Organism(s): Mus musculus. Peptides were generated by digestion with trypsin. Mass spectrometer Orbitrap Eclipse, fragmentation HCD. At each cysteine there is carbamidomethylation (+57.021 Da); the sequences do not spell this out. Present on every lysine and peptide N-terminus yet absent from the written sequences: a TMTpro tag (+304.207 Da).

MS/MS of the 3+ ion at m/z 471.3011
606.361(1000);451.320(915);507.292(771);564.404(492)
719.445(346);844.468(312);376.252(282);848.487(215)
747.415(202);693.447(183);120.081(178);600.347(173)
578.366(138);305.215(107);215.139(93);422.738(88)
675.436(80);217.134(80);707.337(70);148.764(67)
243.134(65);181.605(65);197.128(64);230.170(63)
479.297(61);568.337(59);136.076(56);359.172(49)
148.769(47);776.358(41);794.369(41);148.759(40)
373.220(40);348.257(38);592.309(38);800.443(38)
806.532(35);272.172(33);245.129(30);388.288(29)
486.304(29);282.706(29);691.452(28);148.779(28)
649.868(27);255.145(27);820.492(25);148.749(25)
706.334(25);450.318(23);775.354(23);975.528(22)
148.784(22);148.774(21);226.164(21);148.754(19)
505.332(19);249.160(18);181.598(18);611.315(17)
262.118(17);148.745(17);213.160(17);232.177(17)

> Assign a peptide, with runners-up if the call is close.
AMVLELK (confidence 99%)

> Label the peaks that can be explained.
606.36 → b3
451.32 → y1
507.29 → b2
564.40 → y2
719.45 → b4
376.25 → b1
848.49 → b5
693.45 → y3
578.37 → a3
305.22 → intact tag
215.14 → LE-CO internal
675.44 → y3-H2O
243.13 → LE internal
479.30 → a2
348.26 → a1
806.53 → y4
282.71 → y2^2+
691.45 → a4
820.49 → a5
226.16 → y1^2+
213.16 → VL internal